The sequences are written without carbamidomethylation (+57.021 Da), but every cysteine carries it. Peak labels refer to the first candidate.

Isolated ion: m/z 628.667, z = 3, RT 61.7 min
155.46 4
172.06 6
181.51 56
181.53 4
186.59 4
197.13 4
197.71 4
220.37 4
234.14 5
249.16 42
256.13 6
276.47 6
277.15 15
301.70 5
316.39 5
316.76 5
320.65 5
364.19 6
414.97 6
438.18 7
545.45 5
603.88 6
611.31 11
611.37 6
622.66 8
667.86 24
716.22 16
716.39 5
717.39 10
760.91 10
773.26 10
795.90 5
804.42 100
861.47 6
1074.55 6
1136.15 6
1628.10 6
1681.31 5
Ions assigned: 234.14 is y2+, 249.16 is a2+, 277.15 is b2+, 364.19 is b3+, 611.31 is y10++, 622.66 is precursor-H2O+++, 667.86 is y11++, 717.39 is y12++, 760.91 is y13++, 804.42 is y14++, 1074.55 is y9+
Matches:
1) YLSSVLFQQLRDEASK, strong
Monoisotopic mass: 1882.9789 Da | Explained intensity: 53% | Bonds covered: 7 of 15 | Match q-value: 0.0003 | Neutral mass: 1882.979 Da | Stretches of unproven order: Y1-L2, Q8-A14, S15-K16

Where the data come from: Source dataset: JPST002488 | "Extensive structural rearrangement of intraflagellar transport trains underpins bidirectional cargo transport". The biological source of the sample is Chlamydomonas reinhardtii. The sample: strain: CC-4422 (dhc1b-3, mt+); genotype: dhc1b-3 temperature-sensitive dynein-2 heavy chain mutant; material: cilia; treatment: 34 °C for 10 hours, in situ DSSO cross-linking; medium: Tris-acetate-phosphate (TAP); extract: DSSO cross-linked peptides, size exclusion chromatography fraction; fraction: SEC B12. The enzyme used for digestion was trypsin. The spectra were recorded on Orbitrap Eclipse.